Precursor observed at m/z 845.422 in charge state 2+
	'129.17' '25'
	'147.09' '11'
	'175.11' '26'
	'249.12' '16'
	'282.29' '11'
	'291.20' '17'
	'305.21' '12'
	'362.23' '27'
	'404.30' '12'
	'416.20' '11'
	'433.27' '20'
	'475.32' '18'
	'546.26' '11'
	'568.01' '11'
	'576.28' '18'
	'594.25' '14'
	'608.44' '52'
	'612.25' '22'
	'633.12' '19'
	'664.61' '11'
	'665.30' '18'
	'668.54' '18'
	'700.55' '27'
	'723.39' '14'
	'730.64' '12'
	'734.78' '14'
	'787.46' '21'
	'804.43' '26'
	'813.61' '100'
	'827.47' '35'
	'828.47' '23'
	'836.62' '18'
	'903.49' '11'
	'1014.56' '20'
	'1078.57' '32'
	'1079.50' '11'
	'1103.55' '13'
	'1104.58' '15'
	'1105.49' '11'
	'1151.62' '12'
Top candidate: M(+15.99)RPALSDYQHLASGK
P(correct): 99%
Mods: oxidation on M1
Elemental formula: C72H116N22O23S
Share of listed intensity explained: 38%
Organism: Mycolicibacterium smegmatis
Annotated peaks: 608.44 b10²⁺; 1078.57 b9; 362.23 y4; 700.55 b12²⁺; 129.17 y1-H2O; 612.25 y6; 787.46 b7; 836.62 parent-H2O²⁺; 475.32 y5; 291.20 y3; 723.39 y7-NH3; 147.09 y1; 1079.50 b9 isotope; 903.49 y8

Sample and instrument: Sample origin: Mycolicibacterium smegmatis. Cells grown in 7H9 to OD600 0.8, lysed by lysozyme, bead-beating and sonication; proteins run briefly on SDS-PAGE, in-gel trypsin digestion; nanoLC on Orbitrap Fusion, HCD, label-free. Experimental condition: material: whole cells; medium: Middlebrook 7H9; time: mid-exponential phase (OD600 0.8); genotype: nagA deletion mutant. Protease used: trypsin. Analysis was carried out on Orbitrap Fusion. Expect fragment mass errors of up to 0.5 m/z.